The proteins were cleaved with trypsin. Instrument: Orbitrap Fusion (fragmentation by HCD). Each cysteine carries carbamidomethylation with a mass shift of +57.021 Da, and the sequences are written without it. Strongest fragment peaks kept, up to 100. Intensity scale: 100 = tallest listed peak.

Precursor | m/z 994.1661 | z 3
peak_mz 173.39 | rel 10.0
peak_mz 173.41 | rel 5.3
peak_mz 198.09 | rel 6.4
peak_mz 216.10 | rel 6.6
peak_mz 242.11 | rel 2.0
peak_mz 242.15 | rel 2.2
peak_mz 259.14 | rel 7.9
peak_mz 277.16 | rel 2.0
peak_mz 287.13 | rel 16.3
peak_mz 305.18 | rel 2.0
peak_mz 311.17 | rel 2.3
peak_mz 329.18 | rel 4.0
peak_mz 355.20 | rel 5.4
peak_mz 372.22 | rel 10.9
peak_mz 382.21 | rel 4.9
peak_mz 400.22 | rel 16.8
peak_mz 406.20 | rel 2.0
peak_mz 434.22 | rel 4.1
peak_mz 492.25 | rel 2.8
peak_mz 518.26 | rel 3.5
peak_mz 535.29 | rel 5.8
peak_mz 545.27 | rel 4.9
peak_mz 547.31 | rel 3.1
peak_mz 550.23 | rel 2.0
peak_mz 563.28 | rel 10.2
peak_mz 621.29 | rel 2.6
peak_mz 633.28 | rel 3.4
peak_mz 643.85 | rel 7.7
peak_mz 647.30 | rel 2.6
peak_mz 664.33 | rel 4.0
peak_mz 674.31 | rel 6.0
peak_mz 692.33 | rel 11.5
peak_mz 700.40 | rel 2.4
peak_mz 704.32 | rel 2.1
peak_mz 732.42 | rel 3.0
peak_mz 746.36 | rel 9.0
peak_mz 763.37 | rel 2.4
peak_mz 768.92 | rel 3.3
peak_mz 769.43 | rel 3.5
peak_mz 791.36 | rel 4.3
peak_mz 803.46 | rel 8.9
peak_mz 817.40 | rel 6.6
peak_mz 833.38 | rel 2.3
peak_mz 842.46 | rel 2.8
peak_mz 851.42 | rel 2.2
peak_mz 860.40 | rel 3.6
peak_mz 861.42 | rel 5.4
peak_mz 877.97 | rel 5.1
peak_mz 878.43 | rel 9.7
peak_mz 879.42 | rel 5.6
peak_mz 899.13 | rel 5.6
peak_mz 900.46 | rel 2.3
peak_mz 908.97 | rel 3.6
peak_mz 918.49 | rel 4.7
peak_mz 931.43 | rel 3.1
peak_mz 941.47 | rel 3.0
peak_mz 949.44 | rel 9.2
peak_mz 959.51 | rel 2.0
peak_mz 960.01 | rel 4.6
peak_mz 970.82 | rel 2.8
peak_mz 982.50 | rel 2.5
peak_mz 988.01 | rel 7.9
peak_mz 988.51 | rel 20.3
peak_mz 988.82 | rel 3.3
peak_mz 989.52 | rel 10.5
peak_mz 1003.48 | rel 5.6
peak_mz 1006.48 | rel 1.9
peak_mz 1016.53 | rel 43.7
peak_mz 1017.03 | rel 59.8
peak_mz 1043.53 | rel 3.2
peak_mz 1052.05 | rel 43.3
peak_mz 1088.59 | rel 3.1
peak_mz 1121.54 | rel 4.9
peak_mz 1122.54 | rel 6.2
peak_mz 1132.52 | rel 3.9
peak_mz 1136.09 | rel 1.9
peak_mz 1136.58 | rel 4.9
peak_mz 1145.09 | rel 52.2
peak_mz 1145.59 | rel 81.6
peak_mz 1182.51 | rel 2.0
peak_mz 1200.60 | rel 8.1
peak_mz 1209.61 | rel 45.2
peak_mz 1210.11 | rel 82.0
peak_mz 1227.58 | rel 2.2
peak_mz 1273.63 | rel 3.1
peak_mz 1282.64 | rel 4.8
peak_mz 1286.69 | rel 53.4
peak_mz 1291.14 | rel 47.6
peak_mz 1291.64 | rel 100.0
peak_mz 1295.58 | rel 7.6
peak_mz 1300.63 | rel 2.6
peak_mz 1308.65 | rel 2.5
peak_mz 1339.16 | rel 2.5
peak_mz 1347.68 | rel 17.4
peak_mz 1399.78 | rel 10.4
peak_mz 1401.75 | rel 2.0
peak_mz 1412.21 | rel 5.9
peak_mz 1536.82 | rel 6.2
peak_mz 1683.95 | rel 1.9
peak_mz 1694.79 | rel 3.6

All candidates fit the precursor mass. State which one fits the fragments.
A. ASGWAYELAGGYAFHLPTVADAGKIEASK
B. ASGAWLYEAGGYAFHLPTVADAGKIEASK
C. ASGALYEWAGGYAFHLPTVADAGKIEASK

Option C: ASGALYEWAGGYAFHLPTVADAGKIEASK. Matches (b and y ions) = 24 for A, 26 for B and 30 for C.

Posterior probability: 99%
Marked peaks: {"y3 +ASK": 305.18, "y4 +E": 434.22, "y5 +I": 547.31, "y7 +GK": 732.42, "y8 +A": 803.46, "y9 +D": 918.49, "y10 +A": 989.52, "y11 +V": 1088.59, "y13 +PT": 1286.69, "y13++": 643.85, "y14 +L": 1399.78, "y15++ +H": 768.92, "y16++ +F": 842.46, "y17++ +A": 877.97, "y18++ +Y": 959.51, "y19++ +G": 988.01, "y20++ +G": 1016.53, "y21++ +A": 1052.05, "y22++ +W": 1145.09, "y23++ +E": 1209.61, "y24++ +Y": 1291.14, "y25++ +L": 1347.68, "y27+++ +GA": 941.47, "b3 +ASG": 216.10, "b4 +A": 287.13, "b5 +L": 400.22, "b6 +Y": 563.28, "b7 +E": 692.33, "b9 +WA": 949.44, "b15++": 791.36, "b16 +L": 1694.79, "y21-NH3++": 1043.53, "y22-H2O++": 1136.09, "y22-NH3++": 1136.58, "y23-H2O++": 1200.60, "y24-NH3++": 1282.64, "y25-NH3++": 1339.16, "b3-H2O": 198.09, "b5-H2O": 382.21, "b6-H2O": 545.27, "b7-H2O": 674.31, "b8-H2O": 860.40, "b9-H2O": 931.43, "a4": 259.14, "a5": 372.22, "a6": 535.29, "a7": 664.33, "internal GAL": 242.15, "internal LY": 277.16, "internal SGAL": 329.18, "internal LYE": 406.20, "internal YEWA": 550.23, "y15++ M+1": 769.43, "y18++ M+1": 960.01, "y20++ M+1": 1017.03, "y22++ M+1": 1145.59, "y23++ M+1": 1210.11, "y24++ M+1": 1291.64}